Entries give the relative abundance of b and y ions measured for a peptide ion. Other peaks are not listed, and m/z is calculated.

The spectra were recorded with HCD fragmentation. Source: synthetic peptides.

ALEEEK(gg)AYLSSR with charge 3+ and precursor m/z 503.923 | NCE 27
	462.267|999 (y4)
	349.183|969 (y3)
	625.330|839 (y5)
	696.367|609 (y6)
	185.128|460 (b2)
	663.320|400 (y10^2)
	885.431|180 (b7)
	314.171|130 (b3)
	262.151|120 (y2)
	469.756|120 (y7^2)
	719.862|110 (y11^2)
	443.214|100 (b4)
	534.278|100 (y8^2)
	572.256|100 (b5)
	1048.495|100 (b8)
	598.799|90 (y9^2)
	938.505|90 (y7)
	313.169|80 (y5^2)
	814.394|80 (b6)
	175.119|50 (y1)
	231.637|50 (y4^2)
	1067.548|50 (y8)
	407.701|40 (b6^2)

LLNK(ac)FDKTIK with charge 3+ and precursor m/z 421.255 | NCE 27
	518.295|999 (y8^2)
	574.837|919 (y9^2)
	751.435|250 (y6)
	147.113|170 (y1)
	461.274|170 (y7^2)
	227.175|110 (b2)
	604.366|70 (y5)
	921.540|70 (y7)
	489.340|60 (y4)
	260.197|40 (y2)
	361.245|40 (y3)
	1002.562|40 (b8)
	501.785|30 (b8^2)

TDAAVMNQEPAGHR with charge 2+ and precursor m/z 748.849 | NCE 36
	1039.474|999 (y9)
	537.289|769 (y5)
	288.119|739 (b3)
	359.156|500 (b4)
	908.433|470 (y8)
	217.082|450 (b2)
	175.119|350 (y1)
	1138.542|340 (y10)
	794.390|230 (y7)
	666.332|210 (y6)
	369.199|70 (y3)
	458.225|60 (b5)

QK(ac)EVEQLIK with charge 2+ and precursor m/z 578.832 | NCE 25
	858.493|999 (y7)
	630.382|709 (y5)
	729.451|490 (y6)
	147.113|400 (y1)
	501.340|240 (y4)
	260.197|220 (y2)
	299.171|200 (b2)
	373.281|140 (y3)
	514.803|90 (y8^2)
	897.468|80 (b7)
	428.214|50 (b3)
	656.325|40 (b5)
	784.384|40 (b6)
	1010.552|40 (b8)
	1028.599|40 (y8)
	449.237|30 (b7^2)
	527.282|20 (b4)
	392.695|10 (b6^2)

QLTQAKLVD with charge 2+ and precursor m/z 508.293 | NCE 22
	774.436|999 (y7)
	441.774|739 (b8^2)
	134.045|609 (y1)
	242.150|589 (b2)
	233.113|490 (y2)
	545.329|430 (y5)
	783.472|310 (b7)
	387.721|300 (y7^2)
	474.292|270 (y4)
	673.388|270 (y6)
	392.240|220 (b7^2)
	343.198|130 (b3)
	882.541|90 (b8)
	346.197|80 (y3)
	542.293|60 (b5)
	887.520|60 (y8)
	337.198|50 (y6^2)
	471.256|50 (b4)
	670.388|50 (b6)
	444.263|40 (y8^2)

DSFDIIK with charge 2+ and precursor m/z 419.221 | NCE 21
	635.376|999 (y5)
	203.066|400 (b2)
	488.308|400 (y4)
	147.113|240 (y1)
	260.197|120 (y2)
	361.708|110 (y6^2)
	722.408|100 (y6)
	373.281|90 (y3)
	318.192|60 (y5^2)
	465.162|60 (b4)
	578.246|50 (b5)
	350.135|10 (b3)

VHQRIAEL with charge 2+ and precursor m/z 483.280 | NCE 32
	433.746|999 (y7^2)
	729.425|959 (y6)
	237.135|420 (b2)
	866.484|170 (y7)
	417.733|140 (b7^2)
	601.367|130 (y5)
	353.211|110 (b6^2)
	132.102|90 (y1)
	834.458|90 (b7)
	705.415|80 (b6)
	261.151|70 (b4^2)
	317.693|40 (b5^2)
	521.294|40 (b4)
	634.378|30 (b5)
	365.193|20 (b3)
	332.182|10 (y3)

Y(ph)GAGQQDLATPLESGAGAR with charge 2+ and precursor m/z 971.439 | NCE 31
	857.448|999 (y9)
	958.495|480 (y10)
	1029.532|460 (y11)
	1257.643|230 (y13)
	1142.616|190 (y12)
	518.268|160 (y6)
	1385.702|130 (y14)
	557.176|90 (b5)
	372.096|80 (b3)
	647.311|80 (y7)
	431.236|70 (y5)
	301.058|60 (b2)
	685.234|60 (b6)
	800.261|60 (b7)
	913.345|50 (b8)
	303.178|40 (y3)
	429.117|40 (b4)
	984.382|40 (b9)
	175.119|30 (y1)
	760.395|30 (y8)
	1085.430|30 (b10)
	374.215|20 (y4)
	246.156|10 (y2)

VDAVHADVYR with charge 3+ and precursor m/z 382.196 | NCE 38
	623.315|999 (y5)
	437.251|799 (y3)
	175.119|589 (y1)
	380.690|509 (y6^2)
	552.278|440 (y4)
	760.374|360 (y6)
	286.140|150 (b3)
	338.182|120 (y2)
	215.103|90 (b2)
	859.442|30 (y7)
	430.225|10 (y7^2)
	522.267|10 (b5)

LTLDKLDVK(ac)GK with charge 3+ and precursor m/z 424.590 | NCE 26
	579.840|999 (y10^2)
	529.316|719 (y9^2)
	472.774|260 (y8^2)
	701.419|250 (y6)
	415.261|210 (y7^2)
	215.139|190 (b2)
	588.335|190 (y5)
	944.541|130 (y8)
	374.240|80 (y3)
	829.514|80 (y7)
	204.134|70 (y2)
	147.113|60 (y1)
	571.345|60 (b5)

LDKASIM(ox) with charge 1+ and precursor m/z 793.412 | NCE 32
	428.250|999 (b4)
	515.282|679 (b5)
	166.053|569 (y1)
	628.366|549 (b6)
	357.213|350 (b3)
	565.301|260 (y5)
	366.169|200 (y3)
	279.137|180 (y2)
	437.206|150 (y4)
	680.328|150 (y6)